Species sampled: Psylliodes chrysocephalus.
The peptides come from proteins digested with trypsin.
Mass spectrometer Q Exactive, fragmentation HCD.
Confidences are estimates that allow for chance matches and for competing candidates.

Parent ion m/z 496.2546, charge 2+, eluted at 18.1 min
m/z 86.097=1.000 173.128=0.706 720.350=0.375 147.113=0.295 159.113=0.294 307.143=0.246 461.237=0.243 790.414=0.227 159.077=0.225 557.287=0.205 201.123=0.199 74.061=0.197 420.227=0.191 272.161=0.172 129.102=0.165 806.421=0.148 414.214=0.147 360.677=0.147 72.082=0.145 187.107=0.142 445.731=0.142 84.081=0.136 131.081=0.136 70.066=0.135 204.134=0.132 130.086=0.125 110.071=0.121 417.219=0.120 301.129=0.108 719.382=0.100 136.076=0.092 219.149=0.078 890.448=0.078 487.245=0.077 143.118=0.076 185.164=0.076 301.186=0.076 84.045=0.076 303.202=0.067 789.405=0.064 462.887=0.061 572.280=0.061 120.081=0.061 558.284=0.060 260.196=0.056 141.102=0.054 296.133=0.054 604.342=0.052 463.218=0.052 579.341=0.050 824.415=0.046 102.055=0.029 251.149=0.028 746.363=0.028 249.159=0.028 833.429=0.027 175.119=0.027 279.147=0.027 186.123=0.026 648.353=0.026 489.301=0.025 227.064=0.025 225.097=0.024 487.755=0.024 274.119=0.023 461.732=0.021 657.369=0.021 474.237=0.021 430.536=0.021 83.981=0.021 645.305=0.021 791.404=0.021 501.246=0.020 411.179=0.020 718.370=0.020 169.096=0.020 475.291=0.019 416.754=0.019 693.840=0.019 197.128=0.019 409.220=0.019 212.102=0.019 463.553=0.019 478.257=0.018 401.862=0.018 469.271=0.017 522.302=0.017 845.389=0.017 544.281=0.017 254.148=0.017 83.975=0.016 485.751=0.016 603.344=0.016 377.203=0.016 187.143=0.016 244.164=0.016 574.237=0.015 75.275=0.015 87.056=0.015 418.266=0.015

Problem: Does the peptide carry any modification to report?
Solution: Yes, it is modified: carbamidomethylation on C7.

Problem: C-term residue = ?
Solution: The residue is lysine (K).

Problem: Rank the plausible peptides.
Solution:
#1 TGIYHLC[+57.0215]K (confidence 99%)

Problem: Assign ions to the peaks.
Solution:
- 74.06: a1
- 84.08: Imm-K-NH3
- 86.10: Imm-L/I
- 110.07: Imm-H
- 129.10: y1-H2O
- 130.09: y1-NH3
- 131.08: a2
- 136.08: Imm-Y
- 147.11: y1
- 159.08: b2
- 244.16: a3
- 251.15: internal HL
- 254.15: b3-H2O
- 272.16: b3
- 279.15: y4 2+
- 301.13: internal YH
- 307.14: y2
- 360.68: y5 2+
- 411.18: internal HLC[+57.0215]
- 414.21: internal IYH
- 417.22: y6 2+
- 420.23: y3
- 445.73: y7 2+
- 487.25: p-H2O 2+
- 557.29: y4
- 572.28: b5
- 720.35: y5
- 833.43: y6
- 845.39: b7
- 890.45: y7
Apparently also in the isolation window: ASHLIPAPGK (2+), giving y2 204.13, b3 296.13, y3 301.19, b4 409.22, b5 522.30